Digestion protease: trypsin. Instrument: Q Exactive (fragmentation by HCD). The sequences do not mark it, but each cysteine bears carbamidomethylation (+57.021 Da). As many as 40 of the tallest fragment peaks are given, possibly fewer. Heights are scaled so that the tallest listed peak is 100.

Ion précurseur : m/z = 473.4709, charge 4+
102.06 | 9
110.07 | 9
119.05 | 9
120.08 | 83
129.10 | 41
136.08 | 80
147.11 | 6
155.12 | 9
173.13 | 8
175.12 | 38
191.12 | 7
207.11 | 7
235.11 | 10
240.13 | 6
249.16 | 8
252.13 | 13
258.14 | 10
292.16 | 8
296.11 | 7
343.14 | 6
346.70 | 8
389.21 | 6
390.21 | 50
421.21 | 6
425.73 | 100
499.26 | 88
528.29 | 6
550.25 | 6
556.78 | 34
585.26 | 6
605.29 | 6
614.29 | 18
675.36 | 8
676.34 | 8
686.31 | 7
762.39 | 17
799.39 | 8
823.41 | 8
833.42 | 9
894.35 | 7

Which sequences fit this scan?
YKEENDDFASFRVDR
Posterior probability: 0.98

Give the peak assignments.
y1 175.12
y3 389.21
y5++ 346.70
y6++ 390.21
y7++ 425.73
y8++ 499.26
y9++ 556.78
y10++ 614.29
b2 292.16
b3 421.21
b4 550.25
b7 894.35
y4-NH3 528.29
y5-NH3 675.36
y6-NH3 762.39
y7-NH3 833.42
internal SF-CO 207.11
internal SF 235.11
internal KE-H2O 240.13
internal KE 258.14
Imm-E 102.06
Imm-F 120.08
Imm-Y 136.08

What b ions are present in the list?
b2, b3, b4 and b7.

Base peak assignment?
The ion at m/z 425.73 is y7++, corresponding to the last 7 residues (ASFRVDR), charge 2+.